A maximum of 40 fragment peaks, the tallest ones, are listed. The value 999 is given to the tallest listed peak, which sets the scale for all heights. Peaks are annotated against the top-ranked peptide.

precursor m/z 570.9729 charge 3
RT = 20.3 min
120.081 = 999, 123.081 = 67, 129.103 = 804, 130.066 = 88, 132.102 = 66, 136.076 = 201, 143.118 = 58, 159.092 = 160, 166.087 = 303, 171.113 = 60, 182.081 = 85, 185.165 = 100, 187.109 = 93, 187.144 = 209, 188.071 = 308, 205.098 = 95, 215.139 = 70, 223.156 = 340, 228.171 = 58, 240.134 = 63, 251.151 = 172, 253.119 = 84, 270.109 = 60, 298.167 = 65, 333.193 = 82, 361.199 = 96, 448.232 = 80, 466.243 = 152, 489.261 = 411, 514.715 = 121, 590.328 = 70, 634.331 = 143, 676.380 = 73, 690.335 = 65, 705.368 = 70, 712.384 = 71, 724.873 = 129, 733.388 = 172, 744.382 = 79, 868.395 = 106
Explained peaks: y1 (205.098), y2 (333.193), b2 (251.151), b4 (466.243), b6 (634.331), b7 (705.368), b3-H2O (361.199), b4-H2O (448.232), a2 (223.156), PAA internal (240.134), imm. W (159.092)
Top candidate: HIQSPAAADM[Oxidation]IKVKW (0.90)
Modifications: oxidation on M10; Precursor error: +2.7 ppm; Bonds covered: 6 of 14; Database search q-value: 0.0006; Neutral mass: 1709.897 Da; Order taken from the database: H1-I2, Q3-S4, P5-A6, A8-V13

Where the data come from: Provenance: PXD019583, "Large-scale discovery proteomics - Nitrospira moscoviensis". The sample was obtained from Nitrospira moscoviensis. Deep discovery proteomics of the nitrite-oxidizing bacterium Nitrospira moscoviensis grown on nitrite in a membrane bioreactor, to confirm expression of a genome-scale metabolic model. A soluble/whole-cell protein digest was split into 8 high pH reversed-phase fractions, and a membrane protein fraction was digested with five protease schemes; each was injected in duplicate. Conditions of this sample: strain: M-1; genome: NZ_CP011801.1; material: cells; medium: NOB mineral salts medium with nitrite; setting: membrane bioreactor, steady state; extract: membrane protein fraction (DDM solubilised). The proteins had been digested by chymotrypsin. Source instrument: Q Exactive.